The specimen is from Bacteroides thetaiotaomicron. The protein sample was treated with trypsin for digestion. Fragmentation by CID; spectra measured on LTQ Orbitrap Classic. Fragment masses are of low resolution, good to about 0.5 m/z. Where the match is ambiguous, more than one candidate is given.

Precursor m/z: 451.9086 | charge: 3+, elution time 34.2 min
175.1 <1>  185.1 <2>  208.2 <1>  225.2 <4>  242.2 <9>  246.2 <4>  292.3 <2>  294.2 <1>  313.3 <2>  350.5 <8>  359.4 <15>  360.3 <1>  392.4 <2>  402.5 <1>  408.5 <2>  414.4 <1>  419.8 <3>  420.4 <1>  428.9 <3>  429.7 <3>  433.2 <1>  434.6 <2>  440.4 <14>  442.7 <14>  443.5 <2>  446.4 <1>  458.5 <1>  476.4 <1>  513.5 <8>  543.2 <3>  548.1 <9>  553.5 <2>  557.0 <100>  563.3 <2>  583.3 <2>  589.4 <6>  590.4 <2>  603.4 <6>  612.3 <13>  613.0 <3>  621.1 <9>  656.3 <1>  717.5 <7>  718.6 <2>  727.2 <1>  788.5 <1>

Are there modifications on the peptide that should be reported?
Negative.

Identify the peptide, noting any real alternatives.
{"IQSLESIHEAAR": "99%"}

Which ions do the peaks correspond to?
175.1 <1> [?]  185.1 <2> [?]  208.2 <1> [?]  225.2 <4> [b2-17]  242.2 <9> [b2]  246.2 <4> [y2]  292.3 <2> [?]  294.2 <1> [?]  313.3 <2> [?]  350.5 <8> [?]  359.4 <15> [?]  360.3 <1> [?]  392.4 <2> [y7^2]  402.5 <1> [?]  408.5 <2> [?]  414.4 <1> [?]  419.8 <3> [?]  420.4 <1> [?]  428.9 <3> [?]  429.7 <3> [?]  433.2 <1> [?]  434.6 <2> [?]  440.4 <14> [?]  442.7 <14> [?]  443.5 <2> [?]  446.4 <1> [?]  458.5 <1> [?]  476.4 <1> [?]  513.5 <8> [y9^2]  543.2 <3> [?]  548.1 <9> [y10-18^2]  553.5 <2> [?]  557.0 <100> [y10^2]  563.3 <2> [?]  583.3 <2> [?]  589.4 <6> [?]  590.4 <2> [?]  603.4 <6> [?]  612.3 <13> [?]  613.0 <3> [?]  621.1 <9> [y11^2]  656.3 <1> [?]  717.5 <7> [?]  718.6 <2> [?]  727.2 <1> [?]  788.5 <1> [?]